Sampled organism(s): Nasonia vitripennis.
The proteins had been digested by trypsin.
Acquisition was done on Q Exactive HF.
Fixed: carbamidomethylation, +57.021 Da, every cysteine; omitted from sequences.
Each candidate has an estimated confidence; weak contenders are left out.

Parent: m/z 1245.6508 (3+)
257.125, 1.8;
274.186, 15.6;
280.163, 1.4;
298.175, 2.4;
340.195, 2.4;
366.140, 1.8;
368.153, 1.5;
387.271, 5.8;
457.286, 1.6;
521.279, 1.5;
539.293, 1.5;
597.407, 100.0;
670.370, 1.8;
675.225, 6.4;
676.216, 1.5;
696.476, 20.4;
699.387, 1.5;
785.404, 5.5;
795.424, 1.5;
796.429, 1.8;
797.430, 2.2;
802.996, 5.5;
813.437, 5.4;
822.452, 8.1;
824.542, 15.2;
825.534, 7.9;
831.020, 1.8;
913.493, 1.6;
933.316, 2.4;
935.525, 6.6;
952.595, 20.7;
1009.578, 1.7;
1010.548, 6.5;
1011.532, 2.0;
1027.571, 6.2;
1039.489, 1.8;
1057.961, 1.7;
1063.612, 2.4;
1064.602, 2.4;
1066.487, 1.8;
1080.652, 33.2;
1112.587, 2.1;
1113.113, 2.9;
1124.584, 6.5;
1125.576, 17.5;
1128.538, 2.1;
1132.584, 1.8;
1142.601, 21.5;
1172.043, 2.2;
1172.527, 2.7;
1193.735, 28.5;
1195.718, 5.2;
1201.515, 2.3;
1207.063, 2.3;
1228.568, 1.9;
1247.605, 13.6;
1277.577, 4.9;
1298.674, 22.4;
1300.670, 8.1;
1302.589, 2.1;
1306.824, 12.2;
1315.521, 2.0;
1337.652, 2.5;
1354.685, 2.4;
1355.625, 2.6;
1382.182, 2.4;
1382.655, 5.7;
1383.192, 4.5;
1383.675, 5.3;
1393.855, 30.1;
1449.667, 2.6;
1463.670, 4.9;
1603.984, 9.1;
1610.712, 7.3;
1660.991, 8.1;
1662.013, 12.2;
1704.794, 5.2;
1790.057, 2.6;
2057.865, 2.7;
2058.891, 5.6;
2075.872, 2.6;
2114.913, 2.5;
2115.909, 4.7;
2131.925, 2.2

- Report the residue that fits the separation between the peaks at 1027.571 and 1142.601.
  With a residue mass of 115.027, aspartate (D) matches the gap of 115.030.

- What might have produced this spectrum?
  QTKPTTGVTLDPDSMEDEEGPISLLQQQVPLIVR
Reliability: 0.90

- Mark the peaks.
  257.125 [QQ internal], 274.186 [y2], 280.163 [PIS-H2O internal], 298.175 [PIS internal], 340.195 [b3-H2O], 387.271 [y3], 597.407 [y5], 675.225 [PDSMED internal], 696.476 [y6], 795.424 [b8-H2O], 796.429 [b8-NH3], 813.437 [b8], 824.542 [y7], 831.020 [y15 2+], 952.595 [y8], 1009.578 [b10-H2O], 1010.548 [b10-NH3], 1027.571 [b10], 1057.961 [b20-NH3 2+], 1063.612 [y9-NH3], 1066.487 [b20 2+], 1080.652 [y9], 1124.584 [b11-H2O], 1125.576 [b11-NH3], 1142.601 [b11], 1193.735 [y10], 1306.824 [y11], 1337.652 [b13-NH3], 1354.685 [b13], 1383.675 [b26-NH3 2+], 1393.855 [y12], 1603.984 [y14], 1660.991 [y15], 1790.057 [y16], 2057.865 [b19-NH3], 2114.913 [b20-NH3], 2115.909 [b20-NH3 iso1], 2131.925 [b20]

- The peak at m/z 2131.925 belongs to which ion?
  The ion observed at m/z 2131.925 is b20. It represents the first 20 residues (QTKPTTGVTLDPDSMEDEEG), charge 1+.

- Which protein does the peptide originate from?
  TATA-binding protein interacting (TIP20) domain-containing protein (A0A7M7G789), residues 405 to 438.

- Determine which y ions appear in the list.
  y2, y3, y5, y6, y7, y8, y9, y10, y11, y12, y14, y15 and y16.

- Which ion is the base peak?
  At m/z 597.407: y5, corresponding to the last 5 residues (PLIVR), charge 1+.